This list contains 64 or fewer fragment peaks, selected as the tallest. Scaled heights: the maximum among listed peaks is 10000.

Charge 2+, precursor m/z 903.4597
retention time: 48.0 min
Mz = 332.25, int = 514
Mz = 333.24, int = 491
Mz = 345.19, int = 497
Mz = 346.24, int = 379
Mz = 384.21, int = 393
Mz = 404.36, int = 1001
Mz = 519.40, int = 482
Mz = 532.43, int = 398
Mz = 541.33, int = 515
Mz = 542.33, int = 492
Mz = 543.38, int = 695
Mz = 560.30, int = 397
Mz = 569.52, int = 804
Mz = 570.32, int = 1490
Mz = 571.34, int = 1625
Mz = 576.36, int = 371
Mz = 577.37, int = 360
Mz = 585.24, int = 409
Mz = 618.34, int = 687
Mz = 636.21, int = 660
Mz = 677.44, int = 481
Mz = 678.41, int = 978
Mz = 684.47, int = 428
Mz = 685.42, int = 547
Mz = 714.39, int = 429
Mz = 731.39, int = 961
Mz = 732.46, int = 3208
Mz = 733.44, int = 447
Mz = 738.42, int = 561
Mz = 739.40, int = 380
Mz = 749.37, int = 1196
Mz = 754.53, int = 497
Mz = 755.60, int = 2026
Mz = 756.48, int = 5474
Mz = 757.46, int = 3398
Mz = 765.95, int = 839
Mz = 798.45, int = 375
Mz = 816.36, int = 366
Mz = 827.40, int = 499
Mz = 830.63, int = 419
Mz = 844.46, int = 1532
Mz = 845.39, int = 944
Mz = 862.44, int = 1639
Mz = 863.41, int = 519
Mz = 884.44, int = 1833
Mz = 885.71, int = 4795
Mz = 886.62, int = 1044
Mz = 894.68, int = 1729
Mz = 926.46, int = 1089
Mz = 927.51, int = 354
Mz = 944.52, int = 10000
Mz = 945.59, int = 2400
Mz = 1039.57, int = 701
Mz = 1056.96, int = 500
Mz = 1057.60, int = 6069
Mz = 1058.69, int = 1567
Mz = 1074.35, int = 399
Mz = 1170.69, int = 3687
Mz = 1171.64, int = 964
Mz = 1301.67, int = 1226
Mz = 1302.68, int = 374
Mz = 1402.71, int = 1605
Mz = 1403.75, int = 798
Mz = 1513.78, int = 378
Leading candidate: FQQTMILPDNVDKEK 99%
Modifications: none | Calculated mass: 1804.9029 Da | Matched intensity: 55% | Backbone bonds with an ion: 6 of 14 | Precursor neutral mass: 1804.905 Da | Order not shown by the fragments: F1-T4, P8-D9, N10-V11, D12-K15
Peaks accounted for:
| m/z | ion |
|---|---|
| 519.40 | y4 |
| 732.46 | y6 |
| 944.52 | y8 |
| 1057.60 | y9 |
| 1170.69 | y10 |
| 1301.67 | y11 |
| 636.21 | b5 |
| 749.37 | b6 |
| 862.44 | b7 |
| 714.39 | y6-H2O |
| 926.46 | y8-H2O |
| 1039.57 | y9-H2O |
| 731.39 | b6-H2O |
| 844.46 | b7-H2O |
| 404.36 | y3 or b3 |
| 765.95 | y13++ or b13++ |
| 1402.71 | b12 or y12 |
| 894.68 | parent-H2O++ |
| 733.44 | y6 isotope |
| 845.39 | b7-H2O isotope |
| 863.41 | b7 isotope |
| 945.59 | y8 isotope |
| 1058.69 | y9 isotope |
| 1171.64 | y10 isotope |
| 1302.68 | y11 isotope |

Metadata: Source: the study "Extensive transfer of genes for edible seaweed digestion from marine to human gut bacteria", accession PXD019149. The specimen is from Bacteroides thetaiotaomicron. The sample: strain: 3731. The proteins had been digested by trypsin. Setup: LTQ Orbitrap Classic, CID. Low-resolution MS/MS; allow 0.5 m/z on fragment masses.